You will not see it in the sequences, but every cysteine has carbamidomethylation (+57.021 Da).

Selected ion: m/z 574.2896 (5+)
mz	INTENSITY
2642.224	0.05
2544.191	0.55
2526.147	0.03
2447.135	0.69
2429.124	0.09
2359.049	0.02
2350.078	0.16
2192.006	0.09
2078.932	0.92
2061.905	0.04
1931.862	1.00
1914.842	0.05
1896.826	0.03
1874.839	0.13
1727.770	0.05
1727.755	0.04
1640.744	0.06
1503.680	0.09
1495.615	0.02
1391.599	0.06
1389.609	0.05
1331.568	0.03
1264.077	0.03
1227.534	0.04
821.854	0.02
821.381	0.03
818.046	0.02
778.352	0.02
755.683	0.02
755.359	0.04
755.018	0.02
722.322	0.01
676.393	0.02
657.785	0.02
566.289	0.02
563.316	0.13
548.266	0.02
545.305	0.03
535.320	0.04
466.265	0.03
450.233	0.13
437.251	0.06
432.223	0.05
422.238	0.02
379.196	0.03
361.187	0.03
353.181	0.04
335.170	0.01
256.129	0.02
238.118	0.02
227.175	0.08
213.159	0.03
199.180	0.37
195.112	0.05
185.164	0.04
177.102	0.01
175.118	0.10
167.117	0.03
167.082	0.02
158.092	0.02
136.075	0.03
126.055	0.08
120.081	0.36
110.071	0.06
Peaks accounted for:
110.071: immonium H
120.081: immonium F
136.075: immonium Y
158.092: y1-NH3
167.117: int PP-CO
175.118: y1
195.112: int PP
199.180: a2
227.175: b2
238.118: int PSA-H2O
256.129: int PSA
353.181: int PPSA
379.196: int PPPS
437.251: y3
450.233: int PPPSA
466.265: int PPSAL
563.316: int PPPSAL
676.393: b7
755.018: y21+++
755.359: y21+++ 13C
1227.534: y12
1264.077: y24-NH3++
1503.680: y14
1640.744: y15
1727.770: y16
1874.839: y17
1914.842: y18-NH3
1931.862: y18
2061.905: y19-NH3
2078.932: y19
2192.006: y20
2350.078: y22
2429.124: y23-H2O
2447.135: y23
2526.147: y24-H2O
2544.191: y24
Likeliest peptide: LIPPPSALFGFSHLYGGVPGGQAEYVR plus a calcium ion in place of two protons (+37.947 Da), site not determined
Certainty: 90%

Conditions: For digestion, trypsin was used. Measurements were performed with Q Exactive as the instrument. Where isotope peaks gave a fragment's charge, it was converted to its singly charged m/z.